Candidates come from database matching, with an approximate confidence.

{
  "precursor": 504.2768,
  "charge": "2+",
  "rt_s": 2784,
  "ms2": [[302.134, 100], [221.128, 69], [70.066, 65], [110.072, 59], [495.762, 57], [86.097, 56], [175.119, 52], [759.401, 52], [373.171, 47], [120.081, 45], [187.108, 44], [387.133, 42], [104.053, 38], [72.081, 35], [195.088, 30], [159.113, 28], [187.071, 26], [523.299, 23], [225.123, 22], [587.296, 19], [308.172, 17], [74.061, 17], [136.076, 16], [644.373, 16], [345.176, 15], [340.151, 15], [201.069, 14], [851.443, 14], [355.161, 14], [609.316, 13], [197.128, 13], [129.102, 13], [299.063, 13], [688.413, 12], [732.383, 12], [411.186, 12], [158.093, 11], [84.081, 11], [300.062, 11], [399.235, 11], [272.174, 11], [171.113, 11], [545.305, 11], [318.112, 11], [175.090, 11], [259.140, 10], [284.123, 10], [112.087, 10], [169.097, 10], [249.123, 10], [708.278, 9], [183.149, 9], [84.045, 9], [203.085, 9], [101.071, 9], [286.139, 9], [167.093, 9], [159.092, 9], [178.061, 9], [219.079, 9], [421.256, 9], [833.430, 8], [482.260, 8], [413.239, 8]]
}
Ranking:
1) RIEWFTR: 0.98
Modified residues: none
Chemical formula: C47H70N14O11
Precursor mass error: +4.2 ppm
Explained intensity: 24%
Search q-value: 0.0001
Protein match: Poly(R)-hydroxyalkanoic acid synthase, class I (Pden_0958, A1B0M5)
Organism: Paracoccus denitrificans
Stretches of unproven order: I2-E3, W4-F5
Ions assigned: [(74.061, "imm(T)"), (84.045, "imm(E-18)"), (86.097, "imm(L/I)"), (112.087, "imm(R-17)"), (120.081, "imm(F)"), (158.093, "y1-17"), (159.092, "imm(W)"), (175.119, "y1"), (259.140, "y2-17"), (399.235, "b3"), (495.762, "p-17^2"), (609.316, "y4"), (732.383, "b5"), (833.430, "b6"), (851.443, "y6")]

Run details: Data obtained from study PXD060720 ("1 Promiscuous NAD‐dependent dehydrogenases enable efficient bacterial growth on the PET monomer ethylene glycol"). The material is from Paracoccus denitrificans SD1. Recorded for this sample: material: cells. Enzyme used for proteolysis: trypsin. Acquired on Orbitrap Exploris 480 with HCD.